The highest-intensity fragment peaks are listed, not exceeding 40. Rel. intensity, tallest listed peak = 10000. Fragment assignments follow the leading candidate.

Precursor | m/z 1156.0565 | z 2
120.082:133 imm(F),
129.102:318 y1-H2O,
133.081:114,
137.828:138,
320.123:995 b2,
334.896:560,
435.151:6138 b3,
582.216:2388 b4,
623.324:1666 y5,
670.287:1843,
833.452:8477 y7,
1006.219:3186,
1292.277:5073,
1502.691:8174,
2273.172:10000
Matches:
1. (fo)-YQDFVKPGSANQDPIFTNNK [0.40]

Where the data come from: Sample from Chlamydomonas reinhardtii. Conditions of this sample: material: cells, membrane-enriched pellet; treatment: UV-B; time: 16 h; medium: High Salt Medium. Proteins were cut into peptides with trypsin. Acquired on Q Exactive HF.